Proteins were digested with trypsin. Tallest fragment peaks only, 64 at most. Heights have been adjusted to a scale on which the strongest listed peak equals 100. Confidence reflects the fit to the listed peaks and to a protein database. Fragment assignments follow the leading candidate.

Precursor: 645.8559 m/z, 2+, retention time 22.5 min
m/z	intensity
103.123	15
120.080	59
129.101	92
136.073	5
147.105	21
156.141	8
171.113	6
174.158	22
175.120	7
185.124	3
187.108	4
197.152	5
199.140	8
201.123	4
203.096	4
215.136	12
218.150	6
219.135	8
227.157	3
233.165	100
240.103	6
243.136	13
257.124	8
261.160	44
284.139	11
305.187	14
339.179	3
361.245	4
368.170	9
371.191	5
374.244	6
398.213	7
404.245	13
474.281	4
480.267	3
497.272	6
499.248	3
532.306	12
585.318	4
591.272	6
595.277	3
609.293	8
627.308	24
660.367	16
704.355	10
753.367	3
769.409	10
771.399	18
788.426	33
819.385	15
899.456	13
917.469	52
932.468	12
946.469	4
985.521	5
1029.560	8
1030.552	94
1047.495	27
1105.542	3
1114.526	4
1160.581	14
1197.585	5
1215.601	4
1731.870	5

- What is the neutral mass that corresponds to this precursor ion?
  First m/z − 1.00728, then × 2: 1289.697 Da.

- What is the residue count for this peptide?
  11 residues.

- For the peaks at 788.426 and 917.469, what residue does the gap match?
  The observed gap, 129.043, agrees with the residue mass of glutamate (E), 129.043.

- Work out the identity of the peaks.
  120.080 immonium F, 129.101 y1-H2O, 187.108 VS internal, 201.123 y2-NH3, 218.150 y2, 233.165 a2, 243.136 LE internal, 257.124 QQ internal, 261.160 b2, 371.191 LEQ internal, 374.244 b3, 499.248 LEQQ internal, 532.306 y5, 660.367 y6, 771.399 y7-NH3, 788.426 y7, 899.456 y8-H2O, 917.469 y8, 1030.552 y9

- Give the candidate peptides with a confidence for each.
  FILEQQQVSAK
Conf.: confident, 99%
Other possibilities: nothing close